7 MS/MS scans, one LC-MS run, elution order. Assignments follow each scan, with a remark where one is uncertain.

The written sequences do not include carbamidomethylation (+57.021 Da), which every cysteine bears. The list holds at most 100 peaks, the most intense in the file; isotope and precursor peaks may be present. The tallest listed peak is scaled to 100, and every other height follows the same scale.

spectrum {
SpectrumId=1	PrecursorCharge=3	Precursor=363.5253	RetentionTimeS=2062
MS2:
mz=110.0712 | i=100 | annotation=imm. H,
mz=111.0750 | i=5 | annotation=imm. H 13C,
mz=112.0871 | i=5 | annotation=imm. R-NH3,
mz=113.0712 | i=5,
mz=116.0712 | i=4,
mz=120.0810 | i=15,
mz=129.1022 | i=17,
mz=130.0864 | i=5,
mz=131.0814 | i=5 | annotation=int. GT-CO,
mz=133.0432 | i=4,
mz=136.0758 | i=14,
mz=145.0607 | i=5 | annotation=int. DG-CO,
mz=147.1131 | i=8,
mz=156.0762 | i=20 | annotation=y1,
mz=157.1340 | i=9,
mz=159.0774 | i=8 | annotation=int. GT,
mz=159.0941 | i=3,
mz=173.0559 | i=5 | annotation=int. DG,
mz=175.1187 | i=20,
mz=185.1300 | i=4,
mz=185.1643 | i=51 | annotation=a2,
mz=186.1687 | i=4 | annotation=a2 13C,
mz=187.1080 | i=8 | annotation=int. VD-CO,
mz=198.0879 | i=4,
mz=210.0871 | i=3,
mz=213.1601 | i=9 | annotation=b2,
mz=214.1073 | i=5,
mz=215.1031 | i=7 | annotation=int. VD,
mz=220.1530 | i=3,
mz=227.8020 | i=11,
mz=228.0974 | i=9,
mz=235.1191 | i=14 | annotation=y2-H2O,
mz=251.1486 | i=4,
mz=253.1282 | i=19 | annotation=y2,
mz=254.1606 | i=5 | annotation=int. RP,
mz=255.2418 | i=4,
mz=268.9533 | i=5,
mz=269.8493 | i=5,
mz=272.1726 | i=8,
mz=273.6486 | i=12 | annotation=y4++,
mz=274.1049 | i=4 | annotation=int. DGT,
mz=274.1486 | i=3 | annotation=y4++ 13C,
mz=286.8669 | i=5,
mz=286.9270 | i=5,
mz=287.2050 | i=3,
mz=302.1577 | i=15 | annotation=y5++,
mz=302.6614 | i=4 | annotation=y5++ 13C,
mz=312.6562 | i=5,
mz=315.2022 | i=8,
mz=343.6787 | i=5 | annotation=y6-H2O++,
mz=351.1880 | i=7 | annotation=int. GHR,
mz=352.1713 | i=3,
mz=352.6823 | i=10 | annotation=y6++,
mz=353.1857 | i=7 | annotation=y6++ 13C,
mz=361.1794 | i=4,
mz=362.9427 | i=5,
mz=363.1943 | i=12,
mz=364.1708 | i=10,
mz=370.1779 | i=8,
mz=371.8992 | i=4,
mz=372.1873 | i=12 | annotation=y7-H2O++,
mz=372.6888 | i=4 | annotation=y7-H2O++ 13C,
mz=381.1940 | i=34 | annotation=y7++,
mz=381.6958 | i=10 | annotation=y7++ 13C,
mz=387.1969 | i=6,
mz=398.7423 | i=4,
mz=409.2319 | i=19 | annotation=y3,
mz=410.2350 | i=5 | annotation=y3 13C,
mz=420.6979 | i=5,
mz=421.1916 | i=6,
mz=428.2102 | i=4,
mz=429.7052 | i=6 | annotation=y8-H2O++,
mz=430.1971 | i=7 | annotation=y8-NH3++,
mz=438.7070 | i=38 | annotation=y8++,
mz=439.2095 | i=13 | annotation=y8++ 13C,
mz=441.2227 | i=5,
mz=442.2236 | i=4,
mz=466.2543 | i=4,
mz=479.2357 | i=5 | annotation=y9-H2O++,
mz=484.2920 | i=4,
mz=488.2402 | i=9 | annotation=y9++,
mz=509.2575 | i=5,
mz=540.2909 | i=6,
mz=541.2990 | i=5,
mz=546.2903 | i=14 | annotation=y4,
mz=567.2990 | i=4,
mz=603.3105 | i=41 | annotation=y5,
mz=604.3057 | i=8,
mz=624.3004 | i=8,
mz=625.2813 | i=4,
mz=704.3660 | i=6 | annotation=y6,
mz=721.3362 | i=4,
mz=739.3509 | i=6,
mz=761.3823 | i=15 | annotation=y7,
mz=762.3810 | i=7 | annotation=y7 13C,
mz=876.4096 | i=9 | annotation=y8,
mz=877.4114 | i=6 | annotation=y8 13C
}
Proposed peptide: LVDGTGHRPH (confidence 99%)
Calculated mass: 1087.5523 Da; Precursor error: +1.6 ppm

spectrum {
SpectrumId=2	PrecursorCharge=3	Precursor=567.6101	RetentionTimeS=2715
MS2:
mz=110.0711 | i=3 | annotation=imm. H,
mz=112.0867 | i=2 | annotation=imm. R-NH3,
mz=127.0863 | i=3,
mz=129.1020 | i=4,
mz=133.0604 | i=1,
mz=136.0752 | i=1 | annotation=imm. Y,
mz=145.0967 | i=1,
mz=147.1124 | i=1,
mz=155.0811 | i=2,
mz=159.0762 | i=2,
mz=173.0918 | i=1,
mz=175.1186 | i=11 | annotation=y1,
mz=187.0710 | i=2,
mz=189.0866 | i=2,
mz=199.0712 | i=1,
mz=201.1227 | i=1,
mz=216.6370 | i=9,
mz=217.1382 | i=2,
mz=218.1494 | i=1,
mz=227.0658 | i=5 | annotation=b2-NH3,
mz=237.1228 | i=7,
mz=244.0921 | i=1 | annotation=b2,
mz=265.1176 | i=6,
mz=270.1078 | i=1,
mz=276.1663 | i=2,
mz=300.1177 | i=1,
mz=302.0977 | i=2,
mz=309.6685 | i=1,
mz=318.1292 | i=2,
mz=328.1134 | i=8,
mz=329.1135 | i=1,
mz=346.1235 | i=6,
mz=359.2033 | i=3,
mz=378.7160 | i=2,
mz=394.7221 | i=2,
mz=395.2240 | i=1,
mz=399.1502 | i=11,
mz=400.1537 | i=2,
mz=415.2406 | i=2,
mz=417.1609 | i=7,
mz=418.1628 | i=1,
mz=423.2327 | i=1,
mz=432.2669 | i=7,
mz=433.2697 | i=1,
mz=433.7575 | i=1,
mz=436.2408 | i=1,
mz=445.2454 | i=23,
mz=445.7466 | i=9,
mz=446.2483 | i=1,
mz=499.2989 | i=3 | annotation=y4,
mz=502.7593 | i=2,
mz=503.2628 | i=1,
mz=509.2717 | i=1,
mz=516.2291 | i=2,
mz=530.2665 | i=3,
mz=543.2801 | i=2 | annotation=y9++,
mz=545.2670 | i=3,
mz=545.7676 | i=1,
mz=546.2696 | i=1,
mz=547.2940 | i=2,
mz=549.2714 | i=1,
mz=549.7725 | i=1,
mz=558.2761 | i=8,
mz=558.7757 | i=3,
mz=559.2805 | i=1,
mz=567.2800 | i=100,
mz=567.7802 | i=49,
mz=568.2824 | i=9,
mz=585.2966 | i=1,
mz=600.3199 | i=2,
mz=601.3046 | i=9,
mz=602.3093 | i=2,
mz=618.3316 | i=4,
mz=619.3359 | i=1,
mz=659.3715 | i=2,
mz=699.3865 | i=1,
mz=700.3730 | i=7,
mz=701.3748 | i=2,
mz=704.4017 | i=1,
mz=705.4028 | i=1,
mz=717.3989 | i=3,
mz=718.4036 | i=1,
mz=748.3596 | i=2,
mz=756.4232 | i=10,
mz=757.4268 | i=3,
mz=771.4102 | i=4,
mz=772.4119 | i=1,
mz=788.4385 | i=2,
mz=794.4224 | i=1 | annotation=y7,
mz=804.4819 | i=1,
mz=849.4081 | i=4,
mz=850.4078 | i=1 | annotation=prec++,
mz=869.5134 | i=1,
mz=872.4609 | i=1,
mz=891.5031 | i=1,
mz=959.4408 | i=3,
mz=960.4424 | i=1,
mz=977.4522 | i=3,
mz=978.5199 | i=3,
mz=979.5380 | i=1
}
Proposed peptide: DQENKYQASHPNLR selected as M+1 (confidence 55%) / something else (confidence 45%)

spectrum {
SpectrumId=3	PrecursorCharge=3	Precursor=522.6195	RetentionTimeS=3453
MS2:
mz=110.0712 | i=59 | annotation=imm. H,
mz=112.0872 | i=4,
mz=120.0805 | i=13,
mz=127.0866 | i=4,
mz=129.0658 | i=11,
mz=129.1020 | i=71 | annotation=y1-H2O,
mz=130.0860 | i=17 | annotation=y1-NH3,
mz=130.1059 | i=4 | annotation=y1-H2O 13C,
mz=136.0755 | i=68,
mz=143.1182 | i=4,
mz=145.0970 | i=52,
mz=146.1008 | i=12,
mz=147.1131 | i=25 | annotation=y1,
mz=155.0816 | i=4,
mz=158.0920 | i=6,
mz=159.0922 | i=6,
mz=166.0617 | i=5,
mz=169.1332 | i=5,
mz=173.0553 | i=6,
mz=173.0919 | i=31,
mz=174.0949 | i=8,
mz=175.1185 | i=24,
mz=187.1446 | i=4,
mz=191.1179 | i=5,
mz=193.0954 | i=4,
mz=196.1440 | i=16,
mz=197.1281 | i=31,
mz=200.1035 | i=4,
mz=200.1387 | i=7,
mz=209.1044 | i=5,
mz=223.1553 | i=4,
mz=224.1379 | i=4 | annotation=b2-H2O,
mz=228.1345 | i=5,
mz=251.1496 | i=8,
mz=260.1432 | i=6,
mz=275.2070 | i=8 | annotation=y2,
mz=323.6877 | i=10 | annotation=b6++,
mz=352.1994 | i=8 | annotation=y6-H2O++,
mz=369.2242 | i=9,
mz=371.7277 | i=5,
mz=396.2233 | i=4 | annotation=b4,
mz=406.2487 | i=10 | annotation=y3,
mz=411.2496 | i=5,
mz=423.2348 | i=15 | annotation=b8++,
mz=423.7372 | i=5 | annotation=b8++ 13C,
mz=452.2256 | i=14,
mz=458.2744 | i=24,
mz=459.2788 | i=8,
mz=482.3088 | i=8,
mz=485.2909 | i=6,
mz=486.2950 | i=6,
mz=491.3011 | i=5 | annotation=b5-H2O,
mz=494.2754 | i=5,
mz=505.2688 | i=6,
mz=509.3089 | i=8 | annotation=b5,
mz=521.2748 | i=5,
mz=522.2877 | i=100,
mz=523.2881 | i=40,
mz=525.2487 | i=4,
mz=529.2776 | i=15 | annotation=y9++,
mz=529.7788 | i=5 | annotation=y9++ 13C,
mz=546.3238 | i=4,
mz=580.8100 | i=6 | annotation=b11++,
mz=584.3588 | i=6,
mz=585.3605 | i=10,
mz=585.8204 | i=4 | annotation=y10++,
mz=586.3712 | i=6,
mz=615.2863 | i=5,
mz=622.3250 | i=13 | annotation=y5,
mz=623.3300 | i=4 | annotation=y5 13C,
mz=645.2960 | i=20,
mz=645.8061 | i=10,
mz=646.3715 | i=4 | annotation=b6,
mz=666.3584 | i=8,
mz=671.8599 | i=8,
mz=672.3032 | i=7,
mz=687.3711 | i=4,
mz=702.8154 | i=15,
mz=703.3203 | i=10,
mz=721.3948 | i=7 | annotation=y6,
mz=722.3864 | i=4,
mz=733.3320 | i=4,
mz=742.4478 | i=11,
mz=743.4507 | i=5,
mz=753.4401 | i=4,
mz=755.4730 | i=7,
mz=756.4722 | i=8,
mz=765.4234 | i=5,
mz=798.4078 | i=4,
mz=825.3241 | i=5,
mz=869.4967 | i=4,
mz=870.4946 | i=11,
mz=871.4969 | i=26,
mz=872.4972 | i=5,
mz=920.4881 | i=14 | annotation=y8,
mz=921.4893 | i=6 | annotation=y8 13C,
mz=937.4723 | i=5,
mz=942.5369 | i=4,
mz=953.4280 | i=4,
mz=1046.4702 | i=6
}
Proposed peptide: QIAT[-18.0106]LHAQVTDMKK (confidence 80%) / something else (confidence 20%)

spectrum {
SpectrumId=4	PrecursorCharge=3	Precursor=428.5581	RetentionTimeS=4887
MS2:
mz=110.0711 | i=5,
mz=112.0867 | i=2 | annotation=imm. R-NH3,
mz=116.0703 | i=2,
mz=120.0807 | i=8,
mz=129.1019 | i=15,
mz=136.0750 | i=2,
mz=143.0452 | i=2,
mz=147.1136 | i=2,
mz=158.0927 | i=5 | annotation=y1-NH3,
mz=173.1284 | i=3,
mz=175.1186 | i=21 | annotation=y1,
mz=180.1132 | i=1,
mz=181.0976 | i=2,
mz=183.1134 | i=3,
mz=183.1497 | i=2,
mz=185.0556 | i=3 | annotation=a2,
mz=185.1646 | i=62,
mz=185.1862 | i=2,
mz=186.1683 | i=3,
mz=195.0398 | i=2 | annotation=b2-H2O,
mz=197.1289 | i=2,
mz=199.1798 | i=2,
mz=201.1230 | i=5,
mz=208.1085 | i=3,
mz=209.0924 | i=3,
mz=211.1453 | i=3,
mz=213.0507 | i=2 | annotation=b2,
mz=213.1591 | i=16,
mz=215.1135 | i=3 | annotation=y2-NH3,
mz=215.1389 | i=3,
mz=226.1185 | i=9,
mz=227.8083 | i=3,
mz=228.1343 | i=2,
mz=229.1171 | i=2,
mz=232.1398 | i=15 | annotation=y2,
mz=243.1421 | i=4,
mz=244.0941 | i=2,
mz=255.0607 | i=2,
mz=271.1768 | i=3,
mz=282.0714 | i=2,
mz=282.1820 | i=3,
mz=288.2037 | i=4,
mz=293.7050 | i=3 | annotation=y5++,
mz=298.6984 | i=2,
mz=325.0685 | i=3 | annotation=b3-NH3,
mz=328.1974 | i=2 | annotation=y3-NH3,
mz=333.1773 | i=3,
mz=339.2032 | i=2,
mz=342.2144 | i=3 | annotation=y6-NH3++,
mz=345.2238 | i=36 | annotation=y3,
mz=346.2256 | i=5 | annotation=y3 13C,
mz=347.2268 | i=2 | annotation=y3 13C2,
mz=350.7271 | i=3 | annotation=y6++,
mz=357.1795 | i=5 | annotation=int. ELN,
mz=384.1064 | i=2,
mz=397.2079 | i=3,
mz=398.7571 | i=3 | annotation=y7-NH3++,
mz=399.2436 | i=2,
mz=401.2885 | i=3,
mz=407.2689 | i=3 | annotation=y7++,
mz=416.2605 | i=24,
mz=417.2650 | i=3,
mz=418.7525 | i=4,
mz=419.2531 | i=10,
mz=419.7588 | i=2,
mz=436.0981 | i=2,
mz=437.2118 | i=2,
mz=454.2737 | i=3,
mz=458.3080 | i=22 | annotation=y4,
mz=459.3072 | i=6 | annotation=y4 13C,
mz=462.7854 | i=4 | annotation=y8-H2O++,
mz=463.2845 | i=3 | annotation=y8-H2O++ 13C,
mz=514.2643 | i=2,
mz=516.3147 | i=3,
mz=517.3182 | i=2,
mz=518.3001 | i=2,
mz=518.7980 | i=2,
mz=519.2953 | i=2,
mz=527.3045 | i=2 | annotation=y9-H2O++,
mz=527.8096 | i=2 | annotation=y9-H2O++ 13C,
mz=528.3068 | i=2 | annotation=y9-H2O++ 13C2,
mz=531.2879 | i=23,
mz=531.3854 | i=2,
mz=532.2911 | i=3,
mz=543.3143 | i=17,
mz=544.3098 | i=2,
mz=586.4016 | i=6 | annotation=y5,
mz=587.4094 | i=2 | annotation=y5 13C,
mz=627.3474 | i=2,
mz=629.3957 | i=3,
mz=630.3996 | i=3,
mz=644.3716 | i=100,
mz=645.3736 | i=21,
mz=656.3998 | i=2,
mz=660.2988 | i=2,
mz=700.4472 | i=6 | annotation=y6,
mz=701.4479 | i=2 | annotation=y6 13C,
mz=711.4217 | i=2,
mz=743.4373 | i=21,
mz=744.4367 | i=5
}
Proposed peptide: N[-17.0265]DEELNKLLGR (confidence 70%) / something else (confidence 30%)

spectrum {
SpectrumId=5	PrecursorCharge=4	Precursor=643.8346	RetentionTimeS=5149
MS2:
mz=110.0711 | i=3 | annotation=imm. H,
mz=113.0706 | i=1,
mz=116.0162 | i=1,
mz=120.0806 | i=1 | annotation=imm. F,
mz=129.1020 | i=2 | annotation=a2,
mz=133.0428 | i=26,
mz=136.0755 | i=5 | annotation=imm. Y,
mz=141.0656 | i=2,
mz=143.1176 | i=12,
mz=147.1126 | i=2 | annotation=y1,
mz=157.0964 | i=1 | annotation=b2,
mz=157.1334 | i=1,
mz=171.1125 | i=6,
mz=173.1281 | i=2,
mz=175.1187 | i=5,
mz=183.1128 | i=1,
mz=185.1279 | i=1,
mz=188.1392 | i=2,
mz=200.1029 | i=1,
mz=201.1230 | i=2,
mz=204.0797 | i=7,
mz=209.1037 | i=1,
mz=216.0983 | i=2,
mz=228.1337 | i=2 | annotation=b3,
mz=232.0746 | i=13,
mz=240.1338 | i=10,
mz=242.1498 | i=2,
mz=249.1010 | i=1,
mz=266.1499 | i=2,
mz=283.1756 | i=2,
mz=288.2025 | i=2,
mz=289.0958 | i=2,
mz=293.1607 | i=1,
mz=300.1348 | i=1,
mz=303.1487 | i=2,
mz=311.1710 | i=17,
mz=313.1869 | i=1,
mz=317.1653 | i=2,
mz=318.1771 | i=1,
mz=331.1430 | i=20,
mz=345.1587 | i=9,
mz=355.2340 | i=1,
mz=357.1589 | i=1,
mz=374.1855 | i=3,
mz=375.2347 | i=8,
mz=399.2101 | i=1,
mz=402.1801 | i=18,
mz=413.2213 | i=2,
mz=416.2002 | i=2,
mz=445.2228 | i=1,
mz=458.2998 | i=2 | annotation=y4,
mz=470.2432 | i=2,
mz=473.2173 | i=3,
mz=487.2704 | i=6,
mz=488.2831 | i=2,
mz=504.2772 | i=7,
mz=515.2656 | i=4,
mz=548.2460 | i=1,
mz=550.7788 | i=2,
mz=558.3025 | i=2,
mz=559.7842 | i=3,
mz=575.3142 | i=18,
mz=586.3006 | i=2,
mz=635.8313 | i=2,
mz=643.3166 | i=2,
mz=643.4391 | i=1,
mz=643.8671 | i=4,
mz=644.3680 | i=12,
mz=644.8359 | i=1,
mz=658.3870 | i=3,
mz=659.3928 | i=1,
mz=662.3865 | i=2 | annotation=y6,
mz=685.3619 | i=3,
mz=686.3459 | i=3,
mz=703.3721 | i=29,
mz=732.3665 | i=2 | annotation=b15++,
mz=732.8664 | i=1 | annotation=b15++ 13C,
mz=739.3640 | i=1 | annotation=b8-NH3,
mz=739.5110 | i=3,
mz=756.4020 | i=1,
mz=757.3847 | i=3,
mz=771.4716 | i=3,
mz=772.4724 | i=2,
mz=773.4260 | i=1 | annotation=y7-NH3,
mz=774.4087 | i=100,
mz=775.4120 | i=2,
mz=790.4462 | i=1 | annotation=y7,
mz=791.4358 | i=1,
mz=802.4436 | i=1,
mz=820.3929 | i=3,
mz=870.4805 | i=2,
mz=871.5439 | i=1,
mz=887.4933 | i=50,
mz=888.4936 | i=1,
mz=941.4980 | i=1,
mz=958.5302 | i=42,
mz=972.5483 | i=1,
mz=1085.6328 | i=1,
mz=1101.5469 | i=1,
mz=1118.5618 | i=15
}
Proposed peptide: VGAVN[+0.9840]ADKHQSLGGQYGVQGFPTIK (confidence 30%) / VGAVNADKHQSLGGQYGVQ[+0.9840]GFPTIK (confidence 15%) / VGAVNADKHQSLGGQ[+0.9840]YGVQGFPTIK (confidence 15%) / VGAVNADKHQ[+0.9840]SLGGQYGVQGFPTIK (confidence 10%) / something else (confidence 30%)
The fragments leave the site open.

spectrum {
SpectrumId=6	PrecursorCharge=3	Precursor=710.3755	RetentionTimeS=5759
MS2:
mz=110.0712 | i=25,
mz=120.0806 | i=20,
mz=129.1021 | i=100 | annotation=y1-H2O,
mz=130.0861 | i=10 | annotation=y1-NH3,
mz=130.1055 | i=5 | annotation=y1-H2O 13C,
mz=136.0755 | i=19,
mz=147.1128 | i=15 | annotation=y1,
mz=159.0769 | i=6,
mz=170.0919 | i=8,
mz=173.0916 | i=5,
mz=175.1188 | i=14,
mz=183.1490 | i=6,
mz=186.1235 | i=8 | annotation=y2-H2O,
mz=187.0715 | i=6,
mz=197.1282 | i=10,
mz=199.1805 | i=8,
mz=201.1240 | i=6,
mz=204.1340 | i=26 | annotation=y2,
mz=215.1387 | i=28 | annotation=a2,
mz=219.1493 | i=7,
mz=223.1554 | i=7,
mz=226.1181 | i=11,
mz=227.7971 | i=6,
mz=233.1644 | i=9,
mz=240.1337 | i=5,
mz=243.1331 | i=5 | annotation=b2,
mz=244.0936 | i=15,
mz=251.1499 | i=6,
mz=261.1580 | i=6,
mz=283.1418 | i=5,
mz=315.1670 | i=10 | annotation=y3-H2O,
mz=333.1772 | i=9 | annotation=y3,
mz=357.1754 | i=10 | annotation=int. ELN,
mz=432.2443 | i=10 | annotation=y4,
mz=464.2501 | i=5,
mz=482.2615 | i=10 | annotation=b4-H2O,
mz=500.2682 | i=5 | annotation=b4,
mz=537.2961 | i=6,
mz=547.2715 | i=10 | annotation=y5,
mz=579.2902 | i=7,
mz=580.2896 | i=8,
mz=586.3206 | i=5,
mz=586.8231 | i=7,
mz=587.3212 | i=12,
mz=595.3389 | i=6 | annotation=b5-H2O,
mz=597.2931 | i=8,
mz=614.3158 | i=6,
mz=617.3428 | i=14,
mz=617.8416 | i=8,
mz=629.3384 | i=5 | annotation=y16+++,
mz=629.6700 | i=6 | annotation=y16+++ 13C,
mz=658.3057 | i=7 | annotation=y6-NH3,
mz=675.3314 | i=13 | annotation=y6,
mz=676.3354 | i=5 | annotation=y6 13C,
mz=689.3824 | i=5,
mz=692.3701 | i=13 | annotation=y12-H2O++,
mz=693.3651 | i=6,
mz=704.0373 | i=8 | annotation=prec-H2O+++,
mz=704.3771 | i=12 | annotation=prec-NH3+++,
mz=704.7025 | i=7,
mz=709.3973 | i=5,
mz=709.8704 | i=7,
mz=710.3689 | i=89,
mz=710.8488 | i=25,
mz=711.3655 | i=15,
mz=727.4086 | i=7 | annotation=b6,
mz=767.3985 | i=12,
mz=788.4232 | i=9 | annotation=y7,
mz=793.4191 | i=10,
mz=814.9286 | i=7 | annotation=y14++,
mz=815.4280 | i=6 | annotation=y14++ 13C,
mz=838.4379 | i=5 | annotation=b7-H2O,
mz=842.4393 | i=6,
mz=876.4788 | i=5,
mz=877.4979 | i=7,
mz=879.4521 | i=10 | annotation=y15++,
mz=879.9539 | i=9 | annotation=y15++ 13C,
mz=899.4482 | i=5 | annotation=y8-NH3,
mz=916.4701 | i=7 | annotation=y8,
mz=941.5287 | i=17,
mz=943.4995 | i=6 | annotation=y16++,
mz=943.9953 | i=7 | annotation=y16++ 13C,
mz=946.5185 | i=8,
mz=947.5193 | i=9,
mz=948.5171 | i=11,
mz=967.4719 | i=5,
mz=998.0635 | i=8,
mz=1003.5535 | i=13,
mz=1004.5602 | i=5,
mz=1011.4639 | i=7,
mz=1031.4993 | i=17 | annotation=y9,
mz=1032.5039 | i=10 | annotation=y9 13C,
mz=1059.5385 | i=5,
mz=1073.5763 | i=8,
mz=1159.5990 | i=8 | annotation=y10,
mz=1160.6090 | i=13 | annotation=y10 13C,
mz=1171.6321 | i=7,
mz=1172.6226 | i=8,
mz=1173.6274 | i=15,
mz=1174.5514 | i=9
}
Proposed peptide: EIKELNELKDQIQDVEGK selected as M+1 (confidence 99%)
Calculated mass: 2127.1059 Da

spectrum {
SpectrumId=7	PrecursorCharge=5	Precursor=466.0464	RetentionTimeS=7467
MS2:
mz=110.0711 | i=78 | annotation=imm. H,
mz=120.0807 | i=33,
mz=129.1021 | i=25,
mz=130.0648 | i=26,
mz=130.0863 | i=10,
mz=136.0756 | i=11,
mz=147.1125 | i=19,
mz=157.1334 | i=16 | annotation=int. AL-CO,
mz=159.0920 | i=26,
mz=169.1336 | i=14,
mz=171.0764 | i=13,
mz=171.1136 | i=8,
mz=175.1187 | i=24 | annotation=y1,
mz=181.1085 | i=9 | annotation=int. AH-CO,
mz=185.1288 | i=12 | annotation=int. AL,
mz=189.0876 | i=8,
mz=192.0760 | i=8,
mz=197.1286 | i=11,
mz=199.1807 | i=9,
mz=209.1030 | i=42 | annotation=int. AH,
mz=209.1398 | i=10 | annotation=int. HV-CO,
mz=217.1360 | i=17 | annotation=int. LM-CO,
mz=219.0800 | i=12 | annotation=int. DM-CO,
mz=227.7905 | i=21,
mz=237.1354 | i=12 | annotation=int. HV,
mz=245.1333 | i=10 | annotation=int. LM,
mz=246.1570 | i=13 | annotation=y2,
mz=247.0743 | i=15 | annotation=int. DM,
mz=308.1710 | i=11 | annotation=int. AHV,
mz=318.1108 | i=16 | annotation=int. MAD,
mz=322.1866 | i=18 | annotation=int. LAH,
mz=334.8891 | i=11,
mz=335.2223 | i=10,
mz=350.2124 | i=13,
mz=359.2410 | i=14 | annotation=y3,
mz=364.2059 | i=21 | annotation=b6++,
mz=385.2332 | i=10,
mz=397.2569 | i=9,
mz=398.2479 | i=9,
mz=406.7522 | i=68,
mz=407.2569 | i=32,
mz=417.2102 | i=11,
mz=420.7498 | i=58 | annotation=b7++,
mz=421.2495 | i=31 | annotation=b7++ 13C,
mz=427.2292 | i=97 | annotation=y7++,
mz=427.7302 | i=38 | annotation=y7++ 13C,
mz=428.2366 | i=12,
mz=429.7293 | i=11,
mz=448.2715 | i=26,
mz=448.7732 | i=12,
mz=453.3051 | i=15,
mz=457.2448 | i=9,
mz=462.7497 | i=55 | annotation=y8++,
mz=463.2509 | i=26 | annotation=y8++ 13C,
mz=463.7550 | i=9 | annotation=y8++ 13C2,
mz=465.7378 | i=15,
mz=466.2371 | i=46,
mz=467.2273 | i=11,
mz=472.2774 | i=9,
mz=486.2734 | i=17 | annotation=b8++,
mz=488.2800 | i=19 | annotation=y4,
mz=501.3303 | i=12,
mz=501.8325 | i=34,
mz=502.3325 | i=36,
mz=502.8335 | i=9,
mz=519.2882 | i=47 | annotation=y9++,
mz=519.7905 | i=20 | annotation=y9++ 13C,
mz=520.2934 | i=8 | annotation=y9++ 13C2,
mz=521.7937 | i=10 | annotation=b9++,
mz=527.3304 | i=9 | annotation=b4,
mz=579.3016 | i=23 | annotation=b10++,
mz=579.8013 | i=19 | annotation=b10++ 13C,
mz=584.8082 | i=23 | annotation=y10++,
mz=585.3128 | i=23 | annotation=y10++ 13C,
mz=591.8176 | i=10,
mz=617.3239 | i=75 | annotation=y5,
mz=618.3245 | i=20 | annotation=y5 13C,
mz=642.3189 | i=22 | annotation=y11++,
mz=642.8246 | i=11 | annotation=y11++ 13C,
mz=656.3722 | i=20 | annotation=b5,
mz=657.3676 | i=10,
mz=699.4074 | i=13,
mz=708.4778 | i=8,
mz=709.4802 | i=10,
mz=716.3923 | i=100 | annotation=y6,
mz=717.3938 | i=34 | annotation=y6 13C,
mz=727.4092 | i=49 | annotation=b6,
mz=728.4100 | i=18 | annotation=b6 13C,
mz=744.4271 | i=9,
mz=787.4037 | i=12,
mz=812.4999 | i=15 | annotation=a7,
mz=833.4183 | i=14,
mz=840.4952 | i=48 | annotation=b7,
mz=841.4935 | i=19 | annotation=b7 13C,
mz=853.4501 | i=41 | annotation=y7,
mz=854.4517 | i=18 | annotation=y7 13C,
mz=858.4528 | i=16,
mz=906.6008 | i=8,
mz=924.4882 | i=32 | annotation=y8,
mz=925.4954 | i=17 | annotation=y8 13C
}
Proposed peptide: KRLEEALMADMLAHVEELAR selected as M+1 (confidence 99%)
Calculated mass: 2324.1981 Da

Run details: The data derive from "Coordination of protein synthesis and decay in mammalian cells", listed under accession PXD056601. The material is from Mus musculus. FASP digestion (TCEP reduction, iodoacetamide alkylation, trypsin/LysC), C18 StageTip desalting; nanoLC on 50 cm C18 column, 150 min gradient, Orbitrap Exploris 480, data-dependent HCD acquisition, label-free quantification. The peptides come from proteins digested with trypsin. The mass spectrometer used was Orbitrap Exploris 480, with HCD as the fragmentation method.